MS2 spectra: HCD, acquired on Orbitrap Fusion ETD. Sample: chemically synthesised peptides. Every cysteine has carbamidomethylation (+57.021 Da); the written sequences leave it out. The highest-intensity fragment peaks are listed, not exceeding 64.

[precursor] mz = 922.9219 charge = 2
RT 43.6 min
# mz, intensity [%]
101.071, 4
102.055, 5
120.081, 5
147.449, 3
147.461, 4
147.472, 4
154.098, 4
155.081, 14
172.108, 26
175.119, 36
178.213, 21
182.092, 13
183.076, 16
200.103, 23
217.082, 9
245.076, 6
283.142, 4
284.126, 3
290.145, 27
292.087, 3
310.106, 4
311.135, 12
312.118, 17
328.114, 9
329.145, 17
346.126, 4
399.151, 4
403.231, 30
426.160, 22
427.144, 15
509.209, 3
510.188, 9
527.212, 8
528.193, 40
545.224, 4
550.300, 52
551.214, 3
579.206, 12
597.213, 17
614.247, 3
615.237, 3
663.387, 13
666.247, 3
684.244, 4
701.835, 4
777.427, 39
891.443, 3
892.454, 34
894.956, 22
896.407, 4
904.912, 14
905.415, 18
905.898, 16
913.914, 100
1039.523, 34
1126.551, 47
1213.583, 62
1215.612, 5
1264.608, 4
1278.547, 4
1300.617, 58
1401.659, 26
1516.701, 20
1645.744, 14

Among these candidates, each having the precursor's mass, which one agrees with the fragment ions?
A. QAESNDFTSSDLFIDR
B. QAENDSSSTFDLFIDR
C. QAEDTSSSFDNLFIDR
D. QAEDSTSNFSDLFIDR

Candidate C.

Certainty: 0.99
Annotated peaks: a1 = 101.071, E immonium = 102.055, F immonium = 120.081, a2 = 172.108, y1 = 175.119, b2-H2O = 182.092, b2-NH3 = 183.076, b2 = 200.103, int. DT = 217.082, int. ED = 245.076, y2 = 290.145, b3-H2O = 311.135, b3-NH3 = 312.118, int. EDT-H2O = 328.114, b3 = 329.145, int. EDT = 346.126, y3 = 403.231, b4-H2O = 426.160, b4-NH3 = 427.144, b5-H2O = 527.212, b5-NH3 = 528.193, b5 = 545.224, y4 = 550.300, b6-H2O = 614.247, y5 = 663.387, y6 = 777.427, y7 = 892.454, prec-H2O²⁺ = 913.914, y8 = 1039.523, y9 = 1126.551, y10 = 1213.583, y11 = 1300.617, y12 = 1401.659, y13 = 1516.701, y14 = 1645.744